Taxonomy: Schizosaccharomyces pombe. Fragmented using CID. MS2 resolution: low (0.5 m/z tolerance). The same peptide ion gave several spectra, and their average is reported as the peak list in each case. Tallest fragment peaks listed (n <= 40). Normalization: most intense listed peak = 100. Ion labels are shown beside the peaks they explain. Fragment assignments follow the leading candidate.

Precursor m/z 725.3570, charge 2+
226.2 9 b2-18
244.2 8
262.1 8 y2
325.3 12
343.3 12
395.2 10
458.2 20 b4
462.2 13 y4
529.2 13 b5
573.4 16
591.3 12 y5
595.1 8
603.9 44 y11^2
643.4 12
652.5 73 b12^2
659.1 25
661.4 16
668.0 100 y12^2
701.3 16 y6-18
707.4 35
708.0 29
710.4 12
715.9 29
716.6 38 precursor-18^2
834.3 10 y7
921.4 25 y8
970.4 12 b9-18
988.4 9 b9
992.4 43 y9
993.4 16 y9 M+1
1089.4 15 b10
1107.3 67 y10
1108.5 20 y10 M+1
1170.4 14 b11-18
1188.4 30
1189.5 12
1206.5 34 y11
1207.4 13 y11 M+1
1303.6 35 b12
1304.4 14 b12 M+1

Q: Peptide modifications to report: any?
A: Negative.

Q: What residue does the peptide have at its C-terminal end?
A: Residue: lysine (K).

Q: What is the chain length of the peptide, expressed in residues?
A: 13 residues in total.

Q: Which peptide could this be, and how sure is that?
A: DKVDASDKETVDK 99%

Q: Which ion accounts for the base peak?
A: The ion observed at m/z 668.0 is y12^2. It represents the last 12 residues (KVDASDKETVDK), charge 2+.

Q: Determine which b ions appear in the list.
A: b4, b5, b9, b10 and b12.

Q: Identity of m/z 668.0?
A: At m/z 668.0: y12^2, corresponding to the last 12 residues (KVDASDKETVDK), charge 2+.

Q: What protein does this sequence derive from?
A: Probable heat shock protein ssa2 (ssa2, O59855), residues 558 to 570.